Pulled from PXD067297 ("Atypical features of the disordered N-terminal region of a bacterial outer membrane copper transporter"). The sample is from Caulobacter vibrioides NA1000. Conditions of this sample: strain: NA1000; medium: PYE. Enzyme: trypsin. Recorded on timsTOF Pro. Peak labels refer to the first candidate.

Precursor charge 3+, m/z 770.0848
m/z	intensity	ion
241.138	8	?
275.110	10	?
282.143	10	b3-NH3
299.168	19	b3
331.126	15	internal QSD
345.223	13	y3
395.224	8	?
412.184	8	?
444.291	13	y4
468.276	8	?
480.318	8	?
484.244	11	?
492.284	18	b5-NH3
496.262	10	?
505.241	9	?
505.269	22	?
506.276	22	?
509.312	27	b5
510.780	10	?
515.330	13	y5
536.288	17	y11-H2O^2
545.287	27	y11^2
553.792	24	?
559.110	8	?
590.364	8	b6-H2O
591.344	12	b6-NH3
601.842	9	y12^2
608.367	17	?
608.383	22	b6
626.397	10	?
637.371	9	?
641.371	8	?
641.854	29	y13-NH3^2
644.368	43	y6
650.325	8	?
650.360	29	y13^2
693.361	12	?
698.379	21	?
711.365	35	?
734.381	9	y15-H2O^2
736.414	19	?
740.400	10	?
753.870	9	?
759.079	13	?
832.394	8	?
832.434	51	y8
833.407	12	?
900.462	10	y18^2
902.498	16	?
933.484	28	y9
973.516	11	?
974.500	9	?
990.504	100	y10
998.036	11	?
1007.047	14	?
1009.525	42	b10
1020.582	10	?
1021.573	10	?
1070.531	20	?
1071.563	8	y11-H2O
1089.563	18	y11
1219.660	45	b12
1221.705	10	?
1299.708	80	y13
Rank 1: QAVPLVQSDAPLVGTGMEAVVAR
Match probability: 0.99
Calculated monoisotopic mass: 2307.2257 Da
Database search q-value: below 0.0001
Observed mass: 2307.233 Da